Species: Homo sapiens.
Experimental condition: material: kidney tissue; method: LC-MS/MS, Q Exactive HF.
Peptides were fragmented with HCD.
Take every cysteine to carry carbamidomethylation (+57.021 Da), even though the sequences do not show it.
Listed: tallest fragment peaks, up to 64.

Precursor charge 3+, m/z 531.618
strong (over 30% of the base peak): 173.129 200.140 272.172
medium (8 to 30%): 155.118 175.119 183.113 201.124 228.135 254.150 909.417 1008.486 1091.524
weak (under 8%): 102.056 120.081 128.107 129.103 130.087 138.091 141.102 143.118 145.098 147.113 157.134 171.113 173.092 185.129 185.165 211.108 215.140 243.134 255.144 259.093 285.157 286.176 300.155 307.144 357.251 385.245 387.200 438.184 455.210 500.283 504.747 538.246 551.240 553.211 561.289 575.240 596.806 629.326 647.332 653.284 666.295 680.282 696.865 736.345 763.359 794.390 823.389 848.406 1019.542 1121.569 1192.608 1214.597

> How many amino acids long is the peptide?
A total of 14 residues.

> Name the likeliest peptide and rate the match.
#1 SIVTALVDKIDMCK, 0.99

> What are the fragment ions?
147.113 (y1), 307.144 (y2), 438.184 (y3), 553.211 (y4), 666.295 (y5), 794.390 (y6), 909.417 (y7), 455.210 (y7(2+)), 1008.486 (y8), 504.747 (y8(2+)), 1121.569 (y9), 561.289 (y9(2+)), 1192.608 (y10), 596.806 (y10(2+)), 647.332 (y11(2+)), 696.865 (y12(2+)), 201.124 (b2), 129.103 (y1-H2O), 130.087 (y1-NH3), 183.113 (b2-H2O), 173.129 (a2), 286.176 (TAL internal), 385.245 (IVTA internal)